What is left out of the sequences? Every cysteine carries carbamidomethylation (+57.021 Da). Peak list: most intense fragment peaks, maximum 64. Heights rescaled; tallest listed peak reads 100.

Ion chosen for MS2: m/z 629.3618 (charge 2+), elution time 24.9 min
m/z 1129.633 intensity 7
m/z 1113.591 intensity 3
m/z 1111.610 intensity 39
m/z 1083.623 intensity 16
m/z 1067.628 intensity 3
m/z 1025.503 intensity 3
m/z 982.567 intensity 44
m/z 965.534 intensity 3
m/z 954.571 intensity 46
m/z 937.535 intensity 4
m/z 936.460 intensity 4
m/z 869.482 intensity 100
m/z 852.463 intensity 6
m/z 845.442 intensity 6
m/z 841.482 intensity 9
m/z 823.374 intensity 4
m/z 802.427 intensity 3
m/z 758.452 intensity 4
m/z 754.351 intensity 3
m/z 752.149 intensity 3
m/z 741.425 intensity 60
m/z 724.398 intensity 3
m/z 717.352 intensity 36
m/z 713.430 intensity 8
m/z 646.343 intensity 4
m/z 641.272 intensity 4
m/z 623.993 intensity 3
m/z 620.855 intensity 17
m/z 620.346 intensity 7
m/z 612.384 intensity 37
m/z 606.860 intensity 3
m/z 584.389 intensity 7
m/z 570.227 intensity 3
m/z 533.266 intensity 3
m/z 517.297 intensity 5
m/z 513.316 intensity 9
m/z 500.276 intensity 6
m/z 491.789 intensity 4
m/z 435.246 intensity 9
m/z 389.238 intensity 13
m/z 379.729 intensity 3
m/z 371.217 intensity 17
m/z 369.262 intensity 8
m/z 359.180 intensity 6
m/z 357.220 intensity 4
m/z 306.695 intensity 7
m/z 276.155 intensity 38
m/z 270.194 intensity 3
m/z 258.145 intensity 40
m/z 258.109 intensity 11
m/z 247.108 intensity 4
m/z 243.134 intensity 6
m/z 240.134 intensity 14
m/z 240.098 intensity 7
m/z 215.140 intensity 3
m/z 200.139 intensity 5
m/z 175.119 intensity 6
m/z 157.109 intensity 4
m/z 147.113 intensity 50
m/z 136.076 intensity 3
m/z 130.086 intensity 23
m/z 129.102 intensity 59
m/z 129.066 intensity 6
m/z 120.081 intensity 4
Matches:
* RLVSGVEQIEK, 99%
Formula: C54H96N16O18
Calculated monoisotopic mass: 1256.7089 Da
Precursor error: +0.2 ppm
Explained intensity: 81%
Bond coverage: 9 of 10
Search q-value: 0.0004
Source protein: arginine kinase (AK, A0A4Y5WQE3)
Position in protein: 102-112
Order not shown by the fragments: R1-L2
Assigned peaks: 869.482 -> b8+; 741.425 -> b7+; 129.102 -> y1-H2O+; 147.113 -> y1+; 954.571 -> a9+; 982.567 -> b9+; 258.145 -> y2-H2O+; 1111.610 -> b10+; 276.155 -> y2+; 612.384 -> b6+; 130.086 -> y1-NH3+; 620.855 -> parent-NH3++; 371.217 -> b7++; 1083.623 -> a10+; 389.238 -> y3+; 258.109 -> internal-EQ; 513.316 -> b5+; 435.246 -> b8++; 713.430 -> a7+; 369.262 -> b3+; 584.389 -> a6+; 240.098 -> internal-EQ-H2O; 306.695 -> b6++; 500.276 -> y4-NH3+; 852.463 -> b8-NH3+; 243.134 -> internal-IE; 517.297 -> y4+; 646.343 -> y5+; 491.789 -> b9++; 215.140 -> internal-IE-CO; 724.398 -> b7-NH3+; 965.534 -> b9-NH3+; 270.194 -> b2+; 802.427 -> y7+

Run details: Proteolysis was carried out with trypsin. Tandem mass spectra were obtained on Q Exactive HF.